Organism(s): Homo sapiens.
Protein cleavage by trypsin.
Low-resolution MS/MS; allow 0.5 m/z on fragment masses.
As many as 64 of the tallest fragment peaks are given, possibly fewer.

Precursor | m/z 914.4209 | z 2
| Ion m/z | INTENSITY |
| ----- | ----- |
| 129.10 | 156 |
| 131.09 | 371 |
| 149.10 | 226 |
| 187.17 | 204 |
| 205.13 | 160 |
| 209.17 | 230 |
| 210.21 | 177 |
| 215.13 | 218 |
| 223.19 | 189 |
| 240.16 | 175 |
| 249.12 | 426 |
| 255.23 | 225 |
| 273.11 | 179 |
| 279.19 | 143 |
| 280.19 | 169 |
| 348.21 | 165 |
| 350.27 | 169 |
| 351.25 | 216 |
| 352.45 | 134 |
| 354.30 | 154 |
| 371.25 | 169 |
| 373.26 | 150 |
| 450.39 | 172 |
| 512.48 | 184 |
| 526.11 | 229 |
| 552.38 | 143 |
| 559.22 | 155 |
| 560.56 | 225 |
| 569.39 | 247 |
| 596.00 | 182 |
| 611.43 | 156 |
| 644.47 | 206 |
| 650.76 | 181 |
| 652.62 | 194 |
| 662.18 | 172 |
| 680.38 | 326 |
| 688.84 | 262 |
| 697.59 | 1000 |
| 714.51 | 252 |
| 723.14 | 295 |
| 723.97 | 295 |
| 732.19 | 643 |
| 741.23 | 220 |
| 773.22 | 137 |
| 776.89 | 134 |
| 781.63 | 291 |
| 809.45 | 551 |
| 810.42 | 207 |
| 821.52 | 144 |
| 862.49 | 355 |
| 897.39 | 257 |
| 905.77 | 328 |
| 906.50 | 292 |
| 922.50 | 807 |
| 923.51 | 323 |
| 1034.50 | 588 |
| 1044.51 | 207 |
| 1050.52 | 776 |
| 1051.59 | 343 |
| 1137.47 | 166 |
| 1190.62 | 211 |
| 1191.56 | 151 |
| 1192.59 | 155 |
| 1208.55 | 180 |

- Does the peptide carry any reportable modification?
  No, there is none to report.

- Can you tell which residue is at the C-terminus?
  Aspartate [D].

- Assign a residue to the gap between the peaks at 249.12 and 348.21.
  The peaks are 99.09 apart, matching valine (V) with residue mass 99.07.

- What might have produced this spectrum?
  IHVSDQELQSANASVDD
Conf.: confident
Close rivals: nothing close

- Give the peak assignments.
  a2+ at 223.19, y2+ at 249.12, y3+ at 348.21, b3+ at 350.27, b5+ at 552.38, b6+ at 680.38, b13++ at 697.59, b7+ at 809.45, b7+ isotope at 810.42, precursor-H2O++ at 905.77, y9+ at 906.50, b8+ at 922.50, b8+ isotope at 923.51, b9+ at 1050.52, b9+ isotope at 1051.59, b10+ at 1137.47, b11-H2O+ at 1190.62, b11+ at 1208.55

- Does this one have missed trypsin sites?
  No missed sites.